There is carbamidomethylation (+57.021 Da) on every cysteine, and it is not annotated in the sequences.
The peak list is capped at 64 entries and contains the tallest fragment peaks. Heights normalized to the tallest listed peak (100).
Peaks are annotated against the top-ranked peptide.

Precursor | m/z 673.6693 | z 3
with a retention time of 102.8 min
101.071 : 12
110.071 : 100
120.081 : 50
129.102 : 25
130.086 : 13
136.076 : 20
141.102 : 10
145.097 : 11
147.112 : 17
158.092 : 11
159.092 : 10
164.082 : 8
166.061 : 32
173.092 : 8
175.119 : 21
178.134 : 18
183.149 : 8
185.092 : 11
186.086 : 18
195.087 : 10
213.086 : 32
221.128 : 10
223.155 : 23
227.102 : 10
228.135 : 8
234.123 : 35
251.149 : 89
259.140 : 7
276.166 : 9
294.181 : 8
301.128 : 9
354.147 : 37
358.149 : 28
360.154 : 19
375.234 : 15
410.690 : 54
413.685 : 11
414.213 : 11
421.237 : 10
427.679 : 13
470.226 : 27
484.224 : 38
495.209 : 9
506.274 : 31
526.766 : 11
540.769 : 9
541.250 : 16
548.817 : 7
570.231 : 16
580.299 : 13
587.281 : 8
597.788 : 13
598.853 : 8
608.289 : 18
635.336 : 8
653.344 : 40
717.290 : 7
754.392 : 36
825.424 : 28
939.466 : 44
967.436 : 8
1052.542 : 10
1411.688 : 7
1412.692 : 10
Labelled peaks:
  175.119 y1 +R
  276.166 y2 +T
  375.234 y3 +V
  506.274 y4 +M
  653.344 y5 +F
  754.392 y6 +T
  825.424 y7 +A
  939.466 y8 +N
  1052.542 y9 +L
  1411.688 y12 +PDF
  251.149 b2 +LH
  414.213 b3 +Y
  608.289 b5 +GH
  410.690 b7++ +PD
  967.436 b8 +F
  484.224 b8++
  540.769 b9++ +L
  597.788 b10++ +N
  158.092 y1-NH3
  259.140 y2-NH3
  635.336 y5-H2O
  223.155 a2
  580.299 a5
  145.097 int(AT-CO)
  173.092 int(AT)
  185.092 int(PD-CO)
  186.086 int(NA)
  195.087 int(GH)
  213.086 int(PD)
  228.135 int(LN)
  301.128 int(HY)
  358.149 int(HYG)
  360.154 int(PDF)
  495.209 int(HYGH)
  587.281 int(PDFLN)
  110.071 imm(H)
  120.081 imm(F)
  136.076 imm(Y)
  1412.692 y12 iso1
Potential peptides:
1. LHYGHPDFLNATFMVTR, 0.99
Modified residues: none | Monoisotopic mass: 2017.9833 Da | Mass error: +1.4 ppm | Matched intensity: 70% | Bonds covered: 13 of 16 | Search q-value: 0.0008 | Source protein: 1,3-beta-glucan synthase (DASC09_014040, A0AAV5QI67) | Neutral mass: 2017.986 Da | Residues the ladder does not order: L1-H2, G4-H5, P6-D7

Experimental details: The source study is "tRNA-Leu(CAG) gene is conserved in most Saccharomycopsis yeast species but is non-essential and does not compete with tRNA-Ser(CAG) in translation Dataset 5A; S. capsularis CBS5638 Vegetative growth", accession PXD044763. Derived from Saccharomycopsis capsularis. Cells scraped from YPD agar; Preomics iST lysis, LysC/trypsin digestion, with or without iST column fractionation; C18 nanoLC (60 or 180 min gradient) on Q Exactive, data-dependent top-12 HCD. Sample details: strain: CBS5638; material: cells; time: 3 days (vegetative growth); medium: YPD agar. Peptides were generated by digestion with trypsin. Which instrument and fragmentation? Q Exactive and HCD.